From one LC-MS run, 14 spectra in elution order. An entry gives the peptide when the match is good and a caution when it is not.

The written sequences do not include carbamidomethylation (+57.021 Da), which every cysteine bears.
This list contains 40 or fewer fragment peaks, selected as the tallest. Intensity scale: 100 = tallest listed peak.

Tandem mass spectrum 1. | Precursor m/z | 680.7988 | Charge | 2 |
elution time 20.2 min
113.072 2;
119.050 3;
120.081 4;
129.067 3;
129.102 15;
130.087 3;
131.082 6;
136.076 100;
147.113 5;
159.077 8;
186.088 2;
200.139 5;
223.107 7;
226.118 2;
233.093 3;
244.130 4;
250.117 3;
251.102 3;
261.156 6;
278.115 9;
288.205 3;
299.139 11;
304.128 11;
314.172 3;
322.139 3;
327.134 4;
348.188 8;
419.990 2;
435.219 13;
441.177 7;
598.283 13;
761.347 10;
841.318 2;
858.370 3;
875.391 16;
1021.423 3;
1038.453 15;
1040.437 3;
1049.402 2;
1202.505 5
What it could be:
  ASYYNYYSSNK with an M+1 precursor - very high
PTMs: none | Elemental formula: C62H82N14O21 | Matched intensity: 87% | Cleavages seen: 9 of 10 | Precursor neutral mass: 1359.583 Da (M+1 peak)
Peaks accounted for:
- 129.10: y1-H2O
- 130.09: y1-NH3
- 131.08: a2
- 136.08: immonium Y
- 147.11: y1
- 159.08: b2
- 223.11: int(SY-CO)
- 233.09: int(SY-H2O)
- 244.13: y2-NH3
- 250.12: int(YN-CO)
- 251.10: int(SY)
- 261.16: y2
- 278.12: int(YN)
- 299.14: int(YY-CO)
- 304.13: b3-H2O
- 322.14: b3
- 327.13: int(YY)
- 348.19: y3
- 435.22: y4
- 441.18: int(YYN)
- 598.28: y5
- 761.35: y6
- 858.37: y7-NH3
- 875.39: y7
- 1021.42: y8-NH3
- 1038.45: y8

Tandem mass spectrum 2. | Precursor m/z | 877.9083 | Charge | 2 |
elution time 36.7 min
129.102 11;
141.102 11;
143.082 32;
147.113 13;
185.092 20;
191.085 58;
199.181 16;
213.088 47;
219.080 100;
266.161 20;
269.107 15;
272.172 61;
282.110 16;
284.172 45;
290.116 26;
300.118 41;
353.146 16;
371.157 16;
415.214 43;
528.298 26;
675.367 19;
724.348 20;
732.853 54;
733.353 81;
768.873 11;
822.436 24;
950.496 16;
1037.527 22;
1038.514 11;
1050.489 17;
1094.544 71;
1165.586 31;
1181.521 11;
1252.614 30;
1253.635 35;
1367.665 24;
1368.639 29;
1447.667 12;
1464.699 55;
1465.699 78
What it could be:
  SMAPDSAGSQFFIMHK with an M+1 precursor - very high
PTMs: none | Elemental formula: C77H116N20O23S2 | Matched intensity: 77% | Cleavages seen: 13 of 15 | Precursor neutral mass: 1753.802 Da (M+1 peak)
Peaks accounted for:
- 129.10: y1-H2O
- 147.11: y1
- 185.09: int(PD-CO)
- 191.09: a2
- 213.09: int(PD)
- 219.08: b2
- 266.16: y2-H2O
- 269.11: int(MH)
- 282.11: int(PDS-H2O)
- 284.17: y2
- 290.12: b3
- 300.12: int(PDS)
- 371.16: int(APDS)
- 415.21: y3
- 528.30: y4
- 675.37: y5
- 732.85: y13++
- 733.35: y13++ isotope
- 822.44: y6
- 950.50: y7
- 1037.53: y8
- 1094.54: y9
- 1165.59: y10
- 1252.61: y11
- 1447.67: y13-NH3
- 1464.70: y13
- 1465.70: y13 isotope

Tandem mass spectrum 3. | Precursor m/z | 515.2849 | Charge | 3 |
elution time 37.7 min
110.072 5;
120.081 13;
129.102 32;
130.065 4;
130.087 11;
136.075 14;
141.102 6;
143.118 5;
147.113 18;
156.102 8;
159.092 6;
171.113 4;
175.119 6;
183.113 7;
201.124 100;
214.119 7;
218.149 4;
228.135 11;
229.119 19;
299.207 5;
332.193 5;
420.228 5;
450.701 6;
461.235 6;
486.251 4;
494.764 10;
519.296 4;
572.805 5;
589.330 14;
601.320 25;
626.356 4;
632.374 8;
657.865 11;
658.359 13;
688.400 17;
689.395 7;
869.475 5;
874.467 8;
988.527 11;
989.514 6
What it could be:
  DIIGGVNWVKENAK with an M+1 precursor - very high
PTMs: none | Elemental formula: C69H111N19O21 | Matched intensity: 70% | Cleavages seen: 10 of 13 | Precursor neutral mass: 1542.833 Da (M+1 peak)
Peaks accounted for:
- 129.10: y1-H2O
- 130.09: y1-NH3
- 143.12: int(IG-CO)
- 147.11: y1
- 159.09: immonium W
- 171.11: int(IG)
- 201.12: a2
- 214.12: int(VN)
- 218.15: y2
- 228.14: int(IGG)
- 229.12: b2
- 332.19: y3
- 461.24: y4
- 486.25: y8-NH3++
- 494.76: y8++
- 572.81: y10++
- 589.33: y5
- 601.32: y11++
- 657.87: y12++
- 688.40: y6
- 988.53: y8

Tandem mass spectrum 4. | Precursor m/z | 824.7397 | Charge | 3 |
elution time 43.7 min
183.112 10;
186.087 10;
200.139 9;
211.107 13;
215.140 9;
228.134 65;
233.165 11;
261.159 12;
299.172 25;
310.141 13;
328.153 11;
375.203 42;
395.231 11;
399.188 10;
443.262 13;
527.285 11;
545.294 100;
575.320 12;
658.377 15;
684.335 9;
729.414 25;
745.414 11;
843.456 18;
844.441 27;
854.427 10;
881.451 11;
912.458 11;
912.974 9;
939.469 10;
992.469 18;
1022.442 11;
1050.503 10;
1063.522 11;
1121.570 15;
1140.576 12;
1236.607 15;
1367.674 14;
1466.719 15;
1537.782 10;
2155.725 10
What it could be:
  LNFIFEKDTQDGGYNALPTEAK with an M+1 precursor - high
PTMs: none | Elemental formula: C111H167N27O37 | Matched intensity: 60% | Cleavages seen: 7 of 21 | Precursor neutral mass: 2471.197 Da (M+1 peak)
Peaks accounted for:
- 186.09: int(NA)
- 200.14: a2
- 211.11: b2-NH3
- 228.13: b2
- 233.17: int(FI-CO)
- 261.16: int(FI)
- 299.17: int(NAL)
- 310.14: int(PTE-H2O)
- 328.15: int(PTE)
- 375.20: b3
- 399.19: int(PTEA)
- 527.29: y5-H2O
- 545.29: y5
- 658.38: y6
- 729.41: y7
- 843.46: y8
- 992.47: y18++

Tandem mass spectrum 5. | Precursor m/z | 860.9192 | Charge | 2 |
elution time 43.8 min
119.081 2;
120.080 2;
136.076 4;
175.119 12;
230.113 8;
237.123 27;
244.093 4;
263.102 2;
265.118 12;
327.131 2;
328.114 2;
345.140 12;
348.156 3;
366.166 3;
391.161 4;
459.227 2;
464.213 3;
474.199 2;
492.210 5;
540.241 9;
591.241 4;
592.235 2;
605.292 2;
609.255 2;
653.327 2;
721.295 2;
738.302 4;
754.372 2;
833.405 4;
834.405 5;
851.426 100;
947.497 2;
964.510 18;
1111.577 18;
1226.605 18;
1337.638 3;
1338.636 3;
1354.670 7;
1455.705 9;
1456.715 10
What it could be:
  TYTQDFIPTISYDR with an M+1 precursor - very high
PTMs: none | Elemental formula: C78H114N18O26 | Matched intensity: 94% | Cleavages seen: 10 of 13 | Precursor neutral mass: 1719.824 Da (M+1 peak)
Peaks accounted for:
- 120.08: immonium F
- 136.08: immonium Y
- 175.12: y1
- 230.11: int(TQ)
- 237.12: a2
- 244.09: int(QD)
- 263.10: int(DF)
- 265.12: b2
- 327.13: int(TQD-H2O)
- 345.14: int(TQD)
- 348.16: b3-H2O
- 366.17: b3
- 391.16: int(QDF)
- 492.21: int(TQDF)
- 540.24: y4
- 591.24: b5-H2O
- 605.29: y10-NH3++
- 609.26: b5
- 653.33: y5
- 738.30: b6-H2O
- 754.37: y6
- 834.41: y7-NH3
- 851.43: y7
- 964.51: y8
- 1111.58: y9
- 1226.61: y10
- 1337.64: y11-NH3
- 1338.64: y11-NH3 isotope
- 1354.67: y11
- 1455.71: y12
- 1456.72: y12 isotope

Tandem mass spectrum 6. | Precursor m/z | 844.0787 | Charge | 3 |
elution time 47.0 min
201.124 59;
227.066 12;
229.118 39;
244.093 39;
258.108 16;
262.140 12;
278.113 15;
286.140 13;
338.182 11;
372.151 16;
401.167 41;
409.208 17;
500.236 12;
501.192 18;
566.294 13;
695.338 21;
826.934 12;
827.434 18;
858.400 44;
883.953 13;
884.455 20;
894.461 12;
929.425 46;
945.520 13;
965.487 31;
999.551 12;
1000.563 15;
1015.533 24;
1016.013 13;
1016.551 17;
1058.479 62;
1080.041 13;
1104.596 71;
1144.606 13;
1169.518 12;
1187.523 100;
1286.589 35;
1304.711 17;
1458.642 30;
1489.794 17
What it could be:
  DQQEVYNYGQSLPIKEDIFDK with an M+1 precursor - very high
PTMs: none | Elemental formula: C113H169N27O39 | Matched intensity: 32% | Cleavages seen: 12 of 20 | Precursor neutral mass: 2529.214 Da (M+1 peak)
Peaks accounted for:
- 227.07: b2-NH3
- 244.09: b2
- 262.14: y2
- 372.15: b3
- 409.21: y3
- 501.19: b4
- 826.93: y14++
- 827.43: y14++ isotope
- 883.95: y15++
- 884.46: y15++ isotope
- 894.46: y7
- 965.49: y16++
- 1104.60: y9
- 1304.71: y11
- 1489.79: y13

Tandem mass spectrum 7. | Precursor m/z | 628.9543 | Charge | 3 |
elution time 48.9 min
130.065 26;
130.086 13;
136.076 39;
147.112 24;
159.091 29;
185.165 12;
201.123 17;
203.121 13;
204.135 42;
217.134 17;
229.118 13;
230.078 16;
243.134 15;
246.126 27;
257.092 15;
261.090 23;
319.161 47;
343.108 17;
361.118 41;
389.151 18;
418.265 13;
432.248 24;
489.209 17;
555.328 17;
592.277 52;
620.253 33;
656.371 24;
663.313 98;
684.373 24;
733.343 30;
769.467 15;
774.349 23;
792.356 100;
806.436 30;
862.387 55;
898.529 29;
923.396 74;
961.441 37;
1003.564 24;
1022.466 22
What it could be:
  MKNDMIEVMEACIDGK with an M+1 precursor - very high
PTMs: only the fixed ones | Elemental formula: C76H130N20O27S4 | Matched intensity: 69% | Cleavages seen: 12 of 15 | Precursor neutral mass: 1883.841 Da (M+1 peak)
Peaks accounted for:
- 130.09: y1-NH3
- 147.11: y1
- 201.12: int(EV-CO)
- 204.14: y2
- 229.12: int(EV)
- 230.08: int(ND)
- 243.13: int(IE)
- 261.09: int(ME)
- 319.16: y3
- 361.12: int(NDM)
- 389.15: int(CID)
- 432.25: y4
- 489.21: b4
- 592.28: y5
- 620.25: b5
- 663.31: y6
- 733.34: b6
- 774.35: y7-H2O
- 792.36: y7
- 862.39: b7
- 923.40: y8
- 961.44: b8
- 1022.47: y9

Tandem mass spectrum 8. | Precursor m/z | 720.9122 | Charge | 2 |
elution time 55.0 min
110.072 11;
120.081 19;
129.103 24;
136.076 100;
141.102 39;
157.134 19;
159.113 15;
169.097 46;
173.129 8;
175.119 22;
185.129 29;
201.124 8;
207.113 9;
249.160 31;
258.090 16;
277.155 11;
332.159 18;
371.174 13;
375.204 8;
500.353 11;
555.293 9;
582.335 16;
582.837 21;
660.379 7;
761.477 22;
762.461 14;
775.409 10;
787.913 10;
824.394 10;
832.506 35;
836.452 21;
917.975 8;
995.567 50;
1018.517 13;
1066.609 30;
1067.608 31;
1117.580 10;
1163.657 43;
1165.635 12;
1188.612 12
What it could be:
  IYPAYANFLLVR with an M+1 precursor - very high
PTMs: none | Elemental formula: C71H106N16O16 | Matched intensity: 63% | Cleavages seen: 6 of 11 | Precursor neutral mass: 1439.810 Da (M+1 peak)
Peaks accounted for:
- 120.08: immonium F
- 136.08: immonium Y
- 141.10: int(PA-CO)
- 169.10: int(PA)
- 175.12: y1
- 249.16: a2
- 277.16: b2
- 332.16: int(YPA)
- 375.20: int(NFL)
- 500.35: y4
- 582.34: y10++
- 582.84: y10++ isotope
- 832.51: y7
- 995.57: y8
- 1066.61: y9
- 1067.61: y9 isotope
- 1163.66: y10

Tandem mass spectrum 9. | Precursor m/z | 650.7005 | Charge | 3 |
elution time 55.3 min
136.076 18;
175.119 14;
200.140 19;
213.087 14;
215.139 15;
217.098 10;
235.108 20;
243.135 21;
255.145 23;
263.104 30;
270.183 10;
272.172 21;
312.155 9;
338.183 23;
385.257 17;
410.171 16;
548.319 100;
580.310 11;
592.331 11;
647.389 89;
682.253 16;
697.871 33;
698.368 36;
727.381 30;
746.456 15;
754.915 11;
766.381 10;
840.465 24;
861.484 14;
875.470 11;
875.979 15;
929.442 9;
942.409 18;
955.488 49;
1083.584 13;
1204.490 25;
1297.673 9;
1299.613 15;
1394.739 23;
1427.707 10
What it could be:
  AKIELPDVKDIFLEYR with an M+1 precursor - very high
PTMs: none | Elemental formula: C91H145N21O26 | Matched intensity: 38% | Cleavages seen: 10 of 15 | Precursor neutral mass: 1949.080 Da (M+1 peak)
Peaks accounted for:
- 136.08: immonium Y
- 175.12: y1
- 200.14: b2
- 312.16: int(PDV)
- 338.18: y2
- 580.31: y4
- 697.87: y11++
- 698.37: y11++ isotope
- 727.38: y5
- 840.47: y6
- 875.47: y14++
- 875.98: y14++ isotope
- 955.49: y7
- 1083.58: y8
- 1297.67: y10
- 1394.74: y11

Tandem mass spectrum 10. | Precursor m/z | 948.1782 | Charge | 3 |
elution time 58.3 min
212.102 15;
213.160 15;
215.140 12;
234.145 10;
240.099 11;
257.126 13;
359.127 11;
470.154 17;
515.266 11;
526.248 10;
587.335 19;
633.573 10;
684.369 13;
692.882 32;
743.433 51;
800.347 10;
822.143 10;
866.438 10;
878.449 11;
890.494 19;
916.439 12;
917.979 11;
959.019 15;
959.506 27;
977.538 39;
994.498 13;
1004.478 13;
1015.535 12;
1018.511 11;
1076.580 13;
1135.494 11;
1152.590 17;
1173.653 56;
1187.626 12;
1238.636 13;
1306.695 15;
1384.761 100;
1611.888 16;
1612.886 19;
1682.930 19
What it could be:
  VIQQDDIISFAGGLPNPVSFPKEELK with an M+1 precursor - high
PTMs: none | Elemental formula: C130H205N31O40 | Matched intensity: 66% | Cleavages seen: 10 of 25 | Precursor neutral mass: 2841.513 Da (M+1 peak)
Peaks accounted for:
- 212.10: int(PN)
- 213.16: b2
- 257.13: int(QQ)
- 587.34: y10++
- 684.37: y12-NH3++
- 692.88: y12++
- 743.43: y6
- 890.49: y7
- 959.02: y18++
- 959.51: y8-H2O
- 977.54: y8
- 1015.54: y19++
- 1173.65: y10
- 1306.70: y24-NH3++
- 1384.76: y12
- 1611.89: y15
- 1612.89: y15 isotope
- 1682.93: y16

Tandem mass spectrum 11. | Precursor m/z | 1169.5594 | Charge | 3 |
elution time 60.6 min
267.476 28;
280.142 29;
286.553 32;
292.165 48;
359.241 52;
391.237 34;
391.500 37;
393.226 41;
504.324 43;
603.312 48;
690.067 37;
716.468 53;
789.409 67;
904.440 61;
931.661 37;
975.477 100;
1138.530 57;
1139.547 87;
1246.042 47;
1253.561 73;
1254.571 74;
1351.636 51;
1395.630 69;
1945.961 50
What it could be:
  YKVILVTQAPKDMVEEM[Oxidation]QMDYADSVEDAIR with an M+3 precursor - very low
  YKVILVTQ[Deamidated]APKDM[Oxidation]VEEMQMDYADSVEDAIR with an M+2 precursor - very low
  YKVILVTQAPKDMVEEMQM[Oxidation]DYADSVEDAIR with an M+3 precursor - very low
  YKVILVTQAPKDM[Oxidation]VEEMQ[Deamidated]MDYADSVEDAIR with an M+2 precursor - very low
Precursor neutral mass: 3505.656 Da (M+3 peak)
Peaks accounted for for the first candidate:
- 292.17: b2
- 359.24: y3
- 391.24: b3
- 504.32: b4
- 603.31: y5
- 716.47: b6
- 789.41: y7
- 904.44: y8
- 975.48: y9
- 1138.53: y10
- 1253.56: y11
- 1254.57: y11 isotope

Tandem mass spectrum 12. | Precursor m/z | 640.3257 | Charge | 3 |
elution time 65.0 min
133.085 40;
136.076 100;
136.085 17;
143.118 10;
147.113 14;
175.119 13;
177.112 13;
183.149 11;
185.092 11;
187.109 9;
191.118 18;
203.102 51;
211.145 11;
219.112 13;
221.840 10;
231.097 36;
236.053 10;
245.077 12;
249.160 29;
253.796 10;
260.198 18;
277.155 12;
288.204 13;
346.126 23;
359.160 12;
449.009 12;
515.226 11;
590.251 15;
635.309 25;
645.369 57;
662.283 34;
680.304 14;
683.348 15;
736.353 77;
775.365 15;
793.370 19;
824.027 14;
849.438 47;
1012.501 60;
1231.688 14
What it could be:
  TEATGYGLLYLTDEMLK with an M+1 precursor - very high
PTMs: none | Elemental formula: C86H136N18O29S | Matched intensity: 60% | Cleavages seen: 8 of 16 | Precursor neutral mass: 1917.955 Da (M+1 peak)
Peaks accounted for:
- 136.08: immonium Y
- 147.11: y1
- 203.10: a2
- 231.10: b2
- 245.08: int(DE)
- 249.16: int(LY-CO)
- 260.20: y2
- 277.16: int(LY)
- 346.13: int(TDE)
- 635.31: y5
- 662.28: b7-H2O
- 736.35: y6
- 775.37: b8-H2O
- 793.37: b8
- 849.44: y7
- 1012.50: y8

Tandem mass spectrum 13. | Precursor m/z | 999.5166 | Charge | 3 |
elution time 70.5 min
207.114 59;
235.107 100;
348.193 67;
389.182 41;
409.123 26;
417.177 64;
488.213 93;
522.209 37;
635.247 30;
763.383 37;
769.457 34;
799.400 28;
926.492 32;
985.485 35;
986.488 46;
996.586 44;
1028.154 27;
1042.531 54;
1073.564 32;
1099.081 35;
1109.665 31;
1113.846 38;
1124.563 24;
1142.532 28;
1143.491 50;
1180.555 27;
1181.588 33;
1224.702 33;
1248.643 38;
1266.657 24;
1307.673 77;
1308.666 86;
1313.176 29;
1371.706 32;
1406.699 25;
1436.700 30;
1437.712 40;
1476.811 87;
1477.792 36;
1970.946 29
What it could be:
  IAWEADLLISEGFIEPHFFAGFSGGRK with an M+2 precursor - low
Precursor neutral mass: 2995.528 Da (M+2 peak)
Peaks accounted for:
- 799.40: b7
- 926.49: y9
- 985.49: y18++
- 1073.56: y10
- 1307.67: y12
- 1308.67: y12 isotope
- 1436.70: y13
- 1437.71: y13 isotope

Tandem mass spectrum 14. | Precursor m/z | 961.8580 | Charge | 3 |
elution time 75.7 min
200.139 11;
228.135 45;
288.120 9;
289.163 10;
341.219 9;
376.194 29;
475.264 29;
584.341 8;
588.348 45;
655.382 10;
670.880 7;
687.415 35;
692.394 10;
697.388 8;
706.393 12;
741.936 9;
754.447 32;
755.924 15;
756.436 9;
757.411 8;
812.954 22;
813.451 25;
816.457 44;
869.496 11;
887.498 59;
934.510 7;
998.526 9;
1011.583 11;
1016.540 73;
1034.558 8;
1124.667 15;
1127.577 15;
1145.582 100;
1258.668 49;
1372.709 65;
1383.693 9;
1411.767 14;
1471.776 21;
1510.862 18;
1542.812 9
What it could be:
  LNIKDAVKEISEAVNLEEAEVIVSGGR with an M+1 precursor - very high
PTMs: none | Elemental formula: C124H212N34O44 | Matched intensity: 94% | Cleavages seen: 20 of 26 | Precursor neutral mass: 2882.552 Da (M+1 peak)
Peaks accounted for:
- 200.14: a2
- 228.14: b2
- 288.12: int(SEA)
- 289.16: y3
- 341.22: b3
- 376.19: y4
- 475.26: y5
- 584.34: b5
- 588.35: y6
- 655.38: b6
- 670.88: b12++
- 687.42: y7
- 697.39: b13-H2O++
- 706.39: b13++
- 754.45: b7
- 755.92: b14++
- 812.95: b15++
- 813.45: b15++ isotope
- 816.46: y8
- 869.50: b16++
- 887.50: y9
- 998.53: b18++
- 1011.58: b9
- 1016.54: y10
- 1124.67: b10
- 1127.58: y11-H2O
- 1145.58: y11
- 1258.67: y12
- 1372.71: y13
- 1411.77: b13
- 1471.78: y14
- 1510.86: b14
- 1542.81: y15

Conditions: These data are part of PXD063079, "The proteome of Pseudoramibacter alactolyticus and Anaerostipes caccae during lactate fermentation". The study covers Anaerostipes caccae and Pseudoramibacter alactolyticus. Sample details: material: cells; time: mid-exponential phase. Enzyme used for proteolysis: trypsin. For these measurements the instrument was Q Exactive and fragmentation was done by HCD.